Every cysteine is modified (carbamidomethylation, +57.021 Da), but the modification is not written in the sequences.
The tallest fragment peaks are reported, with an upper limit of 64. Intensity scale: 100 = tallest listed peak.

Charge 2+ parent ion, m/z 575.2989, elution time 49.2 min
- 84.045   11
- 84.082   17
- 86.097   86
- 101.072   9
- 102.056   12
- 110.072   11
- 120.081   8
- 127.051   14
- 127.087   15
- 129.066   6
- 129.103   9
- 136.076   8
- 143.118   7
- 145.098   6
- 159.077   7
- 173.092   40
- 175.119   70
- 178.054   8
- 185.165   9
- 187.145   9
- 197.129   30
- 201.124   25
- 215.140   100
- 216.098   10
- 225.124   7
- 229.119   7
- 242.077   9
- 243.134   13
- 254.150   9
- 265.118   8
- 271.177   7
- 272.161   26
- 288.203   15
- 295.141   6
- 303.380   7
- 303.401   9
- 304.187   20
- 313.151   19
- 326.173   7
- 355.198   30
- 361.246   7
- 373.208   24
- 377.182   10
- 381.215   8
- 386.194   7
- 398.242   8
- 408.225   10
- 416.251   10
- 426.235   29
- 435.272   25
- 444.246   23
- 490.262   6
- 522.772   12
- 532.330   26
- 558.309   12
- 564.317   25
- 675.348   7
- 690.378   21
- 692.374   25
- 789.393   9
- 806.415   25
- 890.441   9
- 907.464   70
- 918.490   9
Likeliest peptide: EITNQEFLR (0.50) or ELTNQEFLR (0.50)
These differ only by I and L, which have the same mass.
Neutral mass: 1148.583 Da
Peak assignments under the best match: 84.05 = imm(E-H2O), 86.10 = imm(L/I), 101.07 = imm(Q), 102.06 = a(1), 120.08 = imm(F), 175.12 = y(1), 215.14 = a(2), 216.10 = int. TN, 225.12 = b(2)-H2O, 243.13 = b(2), 271.18 = y(2)-NH3, 288.20 = y(2), 326.17 = b(3)-H2O, 435.27 = y(3), 564.32 = y(4), 675.35 = y(5)-NH3, 692.37 = y(5), 789.39 = y(6)-NH3, 806.42 = y(6), 890.44 = y(7)-NH3, 907.46 = y(7)

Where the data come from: Sample: Methanococcus maripaludis. Cell pellets lysed in urea/thiourea, reduced with DTT, alkylated with iodoacetamide, trypsin digested, ZipTip C18 desalted; nanoLC on Acclaim PepMap C18 with label-free DDA on a Q Exactive HF via NanoMate. Experimental condition: strain: JJ (DSM 2067); genome: CP026606; material: cells; medium: McSe medium. Digested with trypsin. Fragmentation method: HCD.